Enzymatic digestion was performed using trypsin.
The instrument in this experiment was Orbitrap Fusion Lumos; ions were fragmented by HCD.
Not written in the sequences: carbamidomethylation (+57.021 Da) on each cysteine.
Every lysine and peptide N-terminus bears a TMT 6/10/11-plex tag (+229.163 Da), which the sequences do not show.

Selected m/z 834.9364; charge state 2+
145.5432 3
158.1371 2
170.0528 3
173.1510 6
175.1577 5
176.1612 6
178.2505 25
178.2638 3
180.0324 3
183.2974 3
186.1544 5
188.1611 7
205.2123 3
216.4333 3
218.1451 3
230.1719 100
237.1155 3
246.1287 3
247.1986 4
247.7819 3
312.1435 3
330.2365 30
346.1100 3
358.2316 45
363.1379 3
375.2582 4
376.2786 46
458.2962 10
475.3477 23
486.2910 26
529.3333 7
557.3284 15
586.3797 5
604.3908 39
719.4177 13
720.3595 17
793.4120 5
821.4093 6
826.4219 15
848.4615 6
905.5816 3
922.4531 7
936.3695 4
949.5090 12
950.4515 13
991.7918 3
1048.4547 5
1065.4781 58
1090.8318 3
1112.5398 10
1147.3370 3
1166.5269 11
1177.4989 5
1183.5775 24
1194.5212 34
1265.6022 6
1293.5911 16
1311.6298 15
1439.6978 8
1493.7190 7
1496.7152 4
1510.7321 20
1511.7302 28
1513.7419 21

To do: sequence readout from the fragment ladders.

From precursor m/z 834.9364 and charge 2+, the neutral mass comes to 1667.858 Da.

y ladder from the C-terminus, baseline water + proton = 19.018:
y1 376.2786: +357.2608 = K(+229.16)
y2 475.3477: +99.0691 = V
y3 604.3908: +129.0431 = E
y4 719.4177: +115.0269 = D
y5 848.4615: +129.0438 = E
y6 949.5090: +101.0475 = T
y7 1112.5398: +163.0308 = M(+31.99)
y8 1183.5775: +71.0377 = A
y9 1311.6298: +128.0523 = Q
The last y ion falls 357.24 short of MH+, which corresponds to Q with the terminal +229.16

b series read N-terminus first; origin at a proton (1.007):
b1 358.2316: +357.2243 = Q with the terminal +229.16
b2 486.2910: +128.0594 = Q
b3 557.3284: +71.0374 = A
b4 720.3595: +163.0311 = M(+31.99)
b5 821.4093: +101.0498 = T
b6 950.4515: +129.0422 = E
b7 1065.4781: +115.0266 = D
b8 1194.5212: +129.0431 = E
b9 1293.5911: +99.0699 = V
Gap between the last b ion and the whole peptide (MH+, less water): 357.26 = K(+229.16)

The peptide matched here is QQAM[+31.9898]TEDEVK; its mass is calculated as 1667.844 Da.

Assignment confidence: fairly confident, 90%
Identified fragments: 230.17 cleaved tag, 1065.48 b7, 376.28 y1, 358.23 b1, 604.39 y3, 1194.52 b8, 330.24 a1, 486.29 b2, 1183.58 y8, 475.35 y2, 720.36 b4, 1293.59 b9, 826.42 precursor-NH3²⁺, 1311.63 y9, 557.33 b3, 950.45 b6, 719.42 y4, 949.51 y6, 1166.53 a8, 1112.54 y7, 458.30 a2, 529.33 a3, 922.45 a6, 848.46 y5, 1265.60 a9, 821.41 b5, 1048.45 b7-NH3, 793.41 a5, 1177.50 b8-NH3, 586.38 y3-H2O, 363.14 internal QAM[+31.9898]